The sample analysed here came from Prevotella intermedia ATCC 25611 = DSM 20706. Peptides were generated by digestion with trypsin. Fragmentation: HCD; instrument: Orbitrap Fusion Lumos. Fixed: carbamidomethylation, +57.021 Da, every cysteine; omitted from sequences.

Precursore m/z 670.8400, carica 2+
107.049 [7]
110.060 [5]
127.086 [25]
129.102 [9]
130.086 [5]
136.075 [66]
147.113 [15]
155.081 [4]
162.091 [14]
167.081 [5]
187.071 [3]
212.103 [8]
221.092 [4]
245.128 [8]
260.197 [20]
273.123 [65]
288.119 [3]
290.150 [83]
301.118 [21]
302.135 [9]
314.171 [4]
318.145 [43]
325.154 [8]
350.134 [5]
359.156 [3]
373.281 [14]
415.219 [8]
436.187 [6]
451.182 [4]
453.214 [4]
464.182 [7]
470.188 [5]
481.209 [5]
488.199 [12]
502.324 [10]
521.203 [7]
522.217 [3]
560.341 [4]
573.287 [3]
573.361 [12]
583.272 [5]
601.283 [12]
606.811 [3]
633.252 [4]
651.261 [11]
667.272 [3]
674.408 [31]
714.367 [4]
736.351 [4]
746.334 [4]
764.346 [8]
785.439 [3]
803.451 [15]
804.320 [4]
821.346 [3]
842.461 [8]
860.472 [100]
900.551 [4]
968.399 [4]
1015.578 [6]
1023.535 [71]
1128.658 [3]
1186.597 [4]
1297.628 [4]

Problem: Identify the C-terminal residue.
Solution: Lysine, written K.

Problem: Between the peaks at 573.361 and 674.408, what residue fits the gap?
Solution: A difference of 101.047 is observed; it matches threonine (T), residue mass 101.048.

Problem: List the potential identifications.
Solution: {"[+26.0157]-QYYGETAEILK": "fairly high, 85%"}

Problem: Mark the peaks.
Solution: 860.472 -> y8; 290.150 -> a2; 1023.535 -> y9; 136.075 -> Y immonium; 318.145 -> b2; 674.408 -> y6; 127.086 -> a1; 301.118 -> b2-NH3; 260.197 -> y2; 147.113 -> y1; 803.451 -> y7; 373.281 -> y3; 573.361 -> y5; 502.324 -> y4; 302.135 -> internal ETA; 129.102 -> y1-H2O; 842.461 -> y8-H2O; 415.219 -> internal TAEI; 464.182 -> b3-NH3; 521.203 -> b4-NH3; 350.134 -> internal YGE; 130.086 -> y1-NH3; 481.209 -> b3; 968.399 -> b8; 221.092 -> internal YG; 1186.597 -> y10; 314.171 -> internal AEI; 453.214 -> a3; 155.081 -> b1; 451.182 -> internal YGET; 667.272 -> b5; 187.071 -> internal GE; 288.119 -> internal GET; 785.439 -> y7-H2O; 359.156 -> internal GETA; 821.346 -> b7-H2O

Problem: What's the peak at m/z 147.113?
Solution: The signal at m/z 147.113 is annotated y1: the last residue (K), charge 1+.

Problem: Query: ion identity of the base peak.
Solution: The ion y8 gives the peak at m/z 860.472; it corresponds to the last 8 residues (GETAEILK), charge 1+.